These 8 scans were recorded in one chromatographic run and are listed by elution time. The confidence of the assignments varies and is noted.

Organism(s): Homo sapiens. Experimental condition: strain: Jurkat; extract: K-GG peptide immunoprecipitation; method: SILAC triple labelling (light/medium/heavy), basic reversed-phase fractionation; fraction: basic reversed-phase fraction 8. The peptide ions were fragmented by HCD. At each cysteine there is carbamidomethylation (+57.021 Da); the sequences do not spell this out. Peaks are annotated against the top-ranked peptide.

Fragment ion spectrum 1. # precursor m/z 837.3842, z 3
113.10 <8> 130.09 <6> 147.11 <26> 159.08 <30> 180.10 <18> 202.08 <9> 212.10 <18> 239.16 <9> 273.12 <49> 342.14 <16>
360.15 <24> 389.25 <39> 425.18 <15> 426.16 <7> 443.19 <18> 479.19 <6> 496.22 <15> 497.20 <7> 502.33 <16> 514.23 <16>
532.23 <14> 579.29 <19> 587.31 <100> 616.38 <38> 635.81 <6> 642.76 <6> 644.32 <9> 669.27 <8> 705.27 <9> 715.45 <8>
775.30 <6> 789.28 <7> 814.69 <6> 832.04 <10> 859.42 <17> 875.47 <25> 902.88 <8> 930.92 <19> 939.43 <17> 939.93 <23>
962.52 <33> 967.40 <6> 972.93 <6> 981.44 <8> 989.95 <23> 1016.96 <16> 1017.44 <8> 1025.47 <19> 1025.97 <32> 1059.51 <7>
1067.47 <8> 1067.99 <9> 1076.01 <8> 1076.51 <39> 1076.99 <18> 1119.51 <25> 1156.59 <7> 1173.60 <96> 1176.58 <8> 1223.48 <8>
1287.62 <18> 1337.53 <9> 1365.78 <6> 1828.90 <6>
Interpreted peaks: 715.45 (y6), 962.52 (y8), 1173.60 (y10), 587.31 (y10^2), 859.42 (y15^2), 939.43 (y16^2), 989.95 (y17^2), 1025.47 (y18^2), 1076.01 (y19^2), 1119.51 (y20^2), 159.08 (b2), 273.12 (b3), 360.15 (b4), 532.23 (b6), 1223.48 (b12), 1337.53 (b13), 1156.59 (y10-NH3), 635.81 (y11-NH3^2), 930.92 (y16-NH3^2), 981.44 (y17-NH3^2), 1016.96 (y18-NH3^2), 342.14 (b4-H2O), 443.19 (b5-H2O), 514.23 (b6-H2O), 775.30 (b8-H2O), 939.93 (y16^2 13C), 1025.97 (y18^2 13C)
Shortlist: {"TGNSTATCTTNNNPNSCVN[Deamidated]IKKI": 0.90}
Protein's organism: Homo sapiens

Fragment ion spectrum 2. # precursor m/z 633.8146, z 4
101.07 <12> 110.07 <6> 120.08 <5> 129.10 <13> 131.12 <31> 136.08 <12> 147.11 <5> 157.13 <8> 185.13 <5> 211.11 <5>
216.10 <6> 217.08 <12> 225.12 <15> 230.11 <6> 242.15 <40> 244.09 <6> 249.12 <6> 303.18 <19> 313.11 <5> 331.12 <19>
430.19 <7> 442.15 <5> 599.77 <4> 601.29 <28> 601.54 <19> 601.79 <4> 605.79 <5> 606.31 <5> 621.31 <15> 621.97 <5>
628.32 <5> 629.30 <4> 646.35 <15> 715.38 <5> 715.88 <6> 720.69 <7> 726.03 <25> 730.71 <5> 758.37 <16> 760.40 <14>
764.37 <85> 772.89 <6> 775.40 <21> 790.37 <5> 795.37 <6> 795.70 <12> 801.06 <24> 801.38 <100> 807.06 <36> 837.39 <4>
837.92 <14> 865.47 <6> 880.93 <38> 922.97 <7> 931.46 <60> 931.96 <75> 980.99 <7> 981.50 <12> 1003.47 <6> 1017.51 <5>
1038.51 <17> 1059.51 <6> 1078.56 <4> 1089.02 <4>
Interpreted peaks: 760.40 (y6), 715.38 (y11^2), 772.89 (y12^2), 880.93 (y14^2), 931.46 (y15^2), 621.31 (y15^3), 980.99 (y16^2), 726.03 (y18^3), 764.37 (y19^3), 807.06 (y20^3), 242.15 (b2), 801.06 (b20^3), 225.12 (b2-NH3), 629.30 (precursor-H2O^4), 331.12 (internal DTN), 430.19 (internal DTNV), 110.07 (imm H), 120.08 (imm F), 931.96 (y15^2 13C), 981.50 (y16^2 13C)
Shortlist: {"IQDTNVTSEDKKFHETLEQ[Deamidated]RL": 0.90}
Protein's organism: Homo sapiens

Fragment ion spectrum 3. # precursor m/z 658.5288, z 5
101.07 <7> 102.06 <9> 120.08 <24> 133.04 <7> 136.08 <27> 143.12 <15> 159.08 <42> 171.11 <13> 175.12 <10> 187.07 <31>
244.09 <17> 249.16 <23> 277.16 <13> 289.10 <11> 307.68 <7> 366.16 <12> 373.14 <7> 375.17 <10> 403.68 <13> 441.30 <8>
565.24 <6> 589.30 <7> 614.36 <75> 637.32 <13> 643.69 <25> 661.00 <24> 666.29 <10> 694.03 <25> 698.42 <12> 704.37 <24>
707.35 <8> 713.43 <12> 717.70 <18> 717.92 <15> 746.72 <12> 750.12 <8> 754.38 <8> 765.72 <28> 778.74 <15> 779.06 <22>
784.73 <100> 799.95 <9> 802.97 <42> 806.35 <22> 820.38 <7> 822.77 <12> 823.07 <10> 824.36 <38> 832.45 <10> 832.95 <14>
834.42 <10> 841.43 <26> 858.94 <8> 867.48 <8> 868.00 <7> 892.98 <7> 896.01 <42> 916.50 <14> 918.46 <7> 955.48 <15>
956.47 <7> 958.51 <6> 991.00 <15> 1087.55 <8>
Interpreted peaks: 955.48 (y17^2), 637.32 (y17^3), 991.00 (y18^2), 661.00 (y18^3), 694.03 (y19^3), 717.70 (y20^3), 746.72 (y21^3), 765.72 (y22^3), 784.73 (y23^3), 841.43 (y25^3), 277.16 (b2), 565.24 (b4), 666.29 (b5), 824.36 (b7), 918.46 (y16-NH3^2), 806.35 (b7-H2O), 249.16 (a2), 101.07 (imm Q), 102.06 (imm E), 133.04 (imm C(cam)), 136.08 (imm Y)
Shortlist: {"LYCQTTGLGGSAVAGHASDKIEN[Deamidated]MVPVKDRI": 0.90}
Protein's organism: Homo sapiens

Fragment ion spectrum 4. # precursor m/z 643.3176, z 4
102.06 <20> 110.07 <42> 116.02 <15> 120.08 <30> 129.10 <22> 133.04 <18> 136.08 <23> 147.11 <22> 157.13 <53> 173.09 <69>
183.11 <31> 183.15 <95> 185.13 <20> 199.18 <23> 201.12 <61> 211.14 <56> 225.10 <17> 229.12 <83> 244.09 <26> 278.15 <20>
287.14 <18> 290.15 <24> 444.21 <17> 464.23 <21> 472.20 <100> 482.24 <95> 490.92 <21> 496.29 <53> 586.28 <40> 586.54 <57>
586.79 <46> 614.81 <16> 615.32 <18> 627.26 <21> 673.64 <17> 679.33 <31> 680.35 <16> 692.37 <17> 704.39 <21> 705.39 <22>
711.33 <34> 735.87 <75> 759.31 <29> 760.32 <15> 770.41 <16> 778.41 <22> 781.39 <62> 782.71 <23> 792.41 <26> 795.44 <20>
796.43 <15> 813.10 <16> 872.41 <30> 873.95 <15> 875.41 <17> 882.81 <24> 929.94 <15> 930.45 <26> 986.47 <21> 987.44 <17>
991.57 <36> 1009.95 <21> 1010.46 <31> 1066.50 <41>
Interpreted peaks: 614.81 (y10^2), 679.33 (y11^2), 490.92 (y12^3), 792.41 (y13^2), 929.94 (y15^2), 1009.95 (y16^2), 673.64 (y16^3), 1066.50 (y17^2), 711.33 (y17^3), 781.39 (y19^3), 229.12 (b2), 987.44 (b8), 735.87 (b12^2), 201.12 (a2), 759.31 (internal PILCDC), 102.06 (imm E), 110.07 (imm H), 133.04 (imm C(cam)), 1010.46 (y16^2 13C)
Shortlist: {"LDPILCDCILEKN[Deamidated]EQHTVMKL": 0.55, "LDPILCDCILEKNEQ[Deamidated]HTVMKL": 0.35}
Same sequence; the site is what is uncertain.
Protein's organism: Homo sapiens

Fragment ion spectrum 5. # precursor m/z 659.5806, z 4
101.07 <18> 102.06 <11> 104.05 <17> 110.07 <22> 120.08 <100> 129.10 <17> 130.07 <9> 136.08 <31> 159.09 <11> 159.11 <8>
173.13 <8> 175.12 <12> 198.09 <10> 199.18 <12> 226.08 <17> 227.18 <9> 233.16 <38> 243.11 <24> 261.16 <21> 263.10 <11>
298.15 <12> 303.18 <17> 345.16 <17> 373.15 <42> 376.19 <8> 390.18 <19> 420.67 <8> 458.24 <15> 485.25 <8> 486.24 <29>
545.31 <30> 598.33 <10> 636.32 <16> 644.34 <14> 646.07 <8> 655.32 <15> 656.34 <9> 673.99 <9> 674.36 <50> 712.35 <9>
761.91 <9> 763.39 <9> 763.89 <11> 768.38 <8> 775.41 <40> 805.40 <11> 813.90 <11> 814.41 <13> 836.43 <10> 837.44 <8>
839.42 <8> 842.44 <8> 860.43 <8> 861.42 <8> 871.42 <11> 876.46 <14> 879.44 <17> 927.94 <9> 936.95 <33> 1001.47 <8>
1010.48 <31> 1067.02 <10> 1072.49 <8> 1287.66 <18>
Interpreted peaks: 1287.66 (y11), 644.34 (y11^2), 763.39 (y13^2), 813.90 (y14^2), 879.44 (y15^2), 936.95 (y16^2), 1010.48 (y17^2), 673.99 (y17^3), 1067.02 (y18^2), 243.11 (b2), 390.18 (b3), 805.40 (y14-NH3^2), 927.94 (y16-H2O^2), 1001.47 (y17-H2O^2), 226.08 (b2-NH3), 373.15 (b3-NH3), 486.24 (b4-NH3), 598.33 (b5-H2O), 860.43 (b7-H2O), 871.42 (b15-H2O^2), 101.07 (a1), 655.32 (precursor-NH3^4), 263.10 (internal FD), 104.05 (imm M), 110.07 (imm H), 120.08 (imm F), 763.89 (y13^2 13C), 814.41 (y14^2 13C)
Shortlist: {"QNFLLFDMTTHPVTNTTEKQ[Deamidated]RL": 0.70, "QNFLLFDMTTHPVTN[Deamidated]TTEKQRL": 0.20}
Same sequence; the site is what is uncertain.
Protein's organism: Homo sapiens

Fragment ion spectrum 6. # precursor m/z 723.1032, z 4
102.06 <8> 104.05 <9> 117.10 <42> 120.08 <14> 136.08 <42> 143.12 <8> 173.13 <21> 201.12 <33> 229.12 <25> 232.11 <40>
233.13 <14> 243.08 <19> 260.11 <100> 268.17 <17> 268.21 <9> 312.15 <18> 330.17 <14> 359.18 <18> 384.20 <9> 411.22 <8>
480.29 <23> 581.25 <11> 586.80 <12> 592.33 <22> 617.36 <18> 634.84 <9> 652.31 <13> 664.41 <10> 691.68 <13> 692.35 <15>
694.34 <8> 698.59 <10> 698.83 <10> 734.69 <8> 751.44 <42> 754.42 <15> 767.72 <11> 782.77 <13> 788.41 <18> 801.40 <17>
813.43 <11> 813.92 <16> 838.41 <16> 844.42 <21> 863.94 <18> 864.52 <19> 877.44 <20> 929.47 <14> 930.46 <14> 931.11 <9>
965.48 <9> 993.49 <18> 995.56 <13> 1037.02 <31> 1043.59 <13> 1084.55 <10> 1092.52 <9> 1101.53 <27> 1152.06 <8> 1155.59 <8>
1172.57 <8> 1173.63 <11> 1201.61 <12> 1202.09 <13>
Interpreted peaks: 813.43 (y15^2), 863.94 (y16^2), 929.47 (y17^2), 993.49 (y19^2), 1037.02 (y20^2), 691.68 (y20^3), 1101.53 (y21^2), 734.69 (y21^3), 767.72 (y22^3), 1201.61 (y23^2), 801.40 (y23^3), 844.42 (y24^3), 877.44 (y25^3), 260.11 (b2), 359.18 (b3), 1092.52 (y21-H2O^2), 232.11 (a2), 102.06 (imm E), 104.05 (imm M)
Shortlist: {"VCVETVESGAMTKDLAGCIHGLSN[Deamidated]VKL": 0.90}
Protein's organism: Homo sapiens

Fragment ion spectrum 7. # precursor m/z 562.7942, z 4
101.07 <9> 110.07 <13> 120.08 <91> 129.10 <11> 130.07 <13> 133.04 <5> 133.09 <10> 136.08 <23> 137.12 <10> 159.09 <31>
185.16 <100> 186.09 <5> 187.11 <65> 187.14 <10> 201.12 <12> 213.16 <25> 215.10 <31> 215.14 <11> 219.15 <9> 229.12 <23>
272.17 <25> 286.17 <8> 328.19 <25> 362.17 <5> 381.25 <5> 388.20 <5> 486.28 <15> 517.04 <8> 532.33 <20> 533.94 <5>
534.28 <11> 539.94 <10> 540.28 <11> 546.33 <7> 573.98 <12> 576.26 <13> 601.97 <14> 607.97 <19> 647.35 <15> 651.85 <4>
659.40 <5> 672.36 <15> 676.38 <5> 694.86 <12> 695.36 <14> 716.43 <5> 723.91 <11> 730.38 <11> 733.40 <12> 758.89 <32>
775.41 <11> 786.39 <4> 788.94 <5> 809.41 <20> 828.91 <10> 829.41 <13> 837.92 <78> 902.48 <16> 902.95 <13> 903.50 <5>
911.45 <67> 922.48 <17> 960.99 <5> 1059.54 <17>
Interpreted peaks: 694.86 (y11^2), 730.38 (y12^2), 758.89 (y13^2), 809.41 (y14^2), 539.94 (y14^3), 837.92 (y15^2), 911.45 (y16^2), 607.97 (y16^3), 960.99 (y17^2), 213.16 (b2), 328.19 (b3), 828.91 (y15-H2O^2), 829.41 (y15-NH3^2), 902.95 (y16-NH3^2), 185.16 (a2), 110.07 (imm H), 120.08 (imm F), 540.28 (y14^3 13C), 695.36 (y11^2 13C)
Shortlist: {"VLDVFGTGASKHFQ[Deamidated]DFIPRL": 0.90}
Protein's organism: Homo sapiens

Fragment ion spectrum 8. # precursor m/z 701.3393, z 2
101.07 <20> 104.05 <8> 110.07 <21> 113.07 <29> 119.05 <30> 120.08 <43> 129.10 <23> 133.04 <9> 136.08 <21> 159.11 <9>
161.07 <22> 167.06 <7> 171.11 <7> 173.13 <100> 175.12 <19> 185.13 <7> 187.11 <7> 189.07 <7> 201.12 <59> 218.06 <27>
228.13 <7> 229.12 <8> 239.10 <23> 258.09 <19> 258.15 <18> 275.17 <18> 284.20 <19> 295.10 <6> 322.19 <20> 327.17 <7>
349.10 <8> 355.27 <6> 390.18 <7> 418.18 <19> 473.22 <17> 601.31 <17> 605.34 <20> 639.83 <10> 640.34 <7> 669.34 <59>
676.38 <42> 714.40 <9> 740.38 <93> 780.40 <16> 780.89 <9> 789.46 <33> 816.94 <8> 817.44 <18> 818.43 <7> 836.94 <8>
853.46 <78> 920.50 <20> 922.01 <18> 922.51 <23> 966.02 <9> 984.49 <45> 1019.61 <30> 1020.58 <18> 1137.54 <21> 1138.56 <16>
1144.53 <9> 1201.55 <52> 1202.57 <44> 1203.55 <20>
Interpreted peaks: 175.12 (y1), 322.19 (y2), 669.34 (y5), 740.38 (y6), 853.46 (y7), 984.49 (y8), 1144.53 (y9), 1201.55 (y10), 201.12 (b2), 258.15 (b3), 418.18 (b4), 605.34 (y5-CH4SO), 676.38 (y6-CH4SO), 789.46 (y7-CH4SO), 920.50 (y8-CH4SO), 173.13 (a2), 390.18 (a4), 171.11 (internal LG), 185.13 (internal LA), 218.06 (internal GC), 349.10 (internal GCM), 104.05 (imm M), 120.08 (imm F), 133.04 (imm C(cam))
Shortlist: {"SLGCMLASM[Oxidation]IFR": 0.99}